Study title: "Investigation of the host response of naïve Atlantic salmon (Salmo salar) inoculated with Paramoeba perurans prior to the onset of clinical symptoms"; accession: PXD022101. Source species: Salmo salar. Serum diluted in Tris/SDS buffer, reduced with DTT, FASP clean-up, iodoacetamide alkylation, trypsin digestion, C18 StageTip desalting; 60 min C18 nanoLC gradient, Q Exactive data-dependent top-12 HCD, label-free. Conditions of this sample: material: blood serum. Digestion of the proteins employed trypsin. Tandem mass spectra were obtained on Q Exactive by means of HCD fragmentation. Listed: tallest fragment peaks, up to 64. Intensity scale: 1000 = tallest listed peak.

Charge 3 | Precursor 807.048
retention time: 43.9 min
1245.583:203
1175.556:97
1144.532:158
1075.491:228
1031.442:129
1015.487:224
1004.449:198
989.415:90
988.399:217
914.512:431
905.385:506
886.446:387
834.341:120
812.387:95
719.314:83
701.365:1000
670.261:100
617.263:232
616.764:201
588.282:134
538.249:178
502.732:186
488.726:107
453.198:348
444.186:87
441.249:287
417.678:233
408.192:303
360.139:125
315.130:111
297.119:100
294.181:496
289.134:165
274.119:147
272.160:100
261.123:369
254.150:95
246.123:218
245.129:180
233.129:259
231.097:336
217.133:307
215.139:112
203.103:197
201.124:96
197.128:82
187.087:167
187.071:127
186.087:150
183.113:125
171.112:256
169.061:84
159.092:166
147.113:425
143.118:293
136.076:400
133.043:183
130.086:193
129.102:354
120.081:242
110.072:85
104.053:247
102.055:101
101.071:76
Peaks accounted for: 147.11 -> y1, 294.18 -> y2, 441.25 -> y3, 701.37 -> y5, 886.45 -> y7, 1015.49 -> y8, 1144.53 -> y9, 1245.58 -> y10, 289.13 -> b2, 588.28 -> b5, 719.31 -> b6, 834.34 -> b7, 417.68 -> b7 2+, 905.39 -> b8, 453.20 -> b8 2+, 1004.45 -> b9, 502.73 -> b9 2+, 1075.49 -> b10, 538.25 -> b10 2+, 129.10 -> y1-H2O, 130.09 -> y1-NH3, 444.19 -> b8-H2O 2+, 133.04 -> a1, 143.12 -> int. GL-CO, 171.11 -> int. GL, 183.11 -> int. VT-H2O, 186.09 -> int. GQ, 187.07 -> int. DA, 201.12 -> int. VT, 203.10 -> int. TE-CO, 231.10 -> int. TE, 233.13 -> int. PY-CO, 254.15 -> int. AVT-H2O, 261.12 -> int. PY, 272.16 -> int. AVT, 297.12 -> int. EGQ-H2O, 315.13 -> int. EGQ, 360.14 -> int. TEE, 408.19 -> int. PYF, 101.07 -> Q immonium, 102.06 -> E immonium, 104.05 -> M immonium, 120.08 -> F immonium, 136.08 -> Y immonium
Sequence: C[Carbamidomethyl]KGLEMDAVAVTEEGQPYFFK
Posterior probability: 99%
Calculated monoisotopic mass: 2418.1236 Da; Explained intensity: 76%; Bond coverage: 15 of 20; Order not shown by the fragments: C1-K2, G3-E5, G15-Q16, P17-Y18